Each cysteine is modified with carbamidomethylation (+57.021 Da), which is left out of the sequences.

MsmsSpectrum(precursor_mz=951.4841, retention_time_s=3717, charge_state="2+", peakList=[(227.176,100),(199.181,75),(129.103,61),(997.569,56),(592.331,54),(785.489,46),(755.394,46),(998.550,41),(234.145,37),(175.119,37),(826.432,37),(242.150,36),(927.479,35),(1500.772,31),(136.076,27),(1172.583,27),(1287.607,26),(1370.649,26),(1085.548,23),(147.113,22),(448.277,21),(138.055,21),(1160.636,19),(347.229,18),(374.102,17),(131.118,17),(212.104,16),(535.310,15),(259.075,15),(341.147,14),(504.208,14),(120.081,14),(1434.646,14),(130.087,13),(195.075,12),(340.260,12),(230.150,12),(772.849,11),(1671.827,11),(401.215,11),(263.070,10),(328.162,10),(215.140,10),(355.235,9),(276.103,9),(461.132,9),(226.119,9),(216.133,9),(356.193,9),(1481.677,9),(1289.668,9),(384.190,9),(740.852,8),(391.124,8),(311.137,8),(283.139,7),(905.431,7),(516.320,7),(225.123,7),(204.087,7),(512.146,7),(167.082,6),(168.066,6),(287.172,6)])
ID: LLLQM[Oxidation]DSSATAYGSTLSK - confident, 99%
Modified residues: oxidation on M5; Elemental formula: C81H136N20O30S; Precursor error: +4.4 ppm; Intensity explained: 59%; Observed mass: 1900.954 Da; Order taken from the database: S8-A9
Identified fragments: y1 147.113, y2 234.145, y3 347.229, y4 448.277, y5 535.310, y6 592.331, y7 755.394, y8 826.432, y9 927.479, y11 1085.548, y12 1172.583, y13 1287.607, y14 1434.646, b2 227.176, b3 340.260, y1-18 129.103, y1-17 130.087, y2-18 216.133, y14-64 1370.649, y15-18^2 772.849, a2 199.181, internal TL 215.140, internal LQ 242.150, internal M[Oxidation]D 263.070, internal QM[Oxidation] 276.103, internal LLQ 355.235, imm(Y) 136.076

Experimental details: The digesting enzyme was trypsin. Spectra were acquired by HCD fragmentation; the instrument was Q Exactive.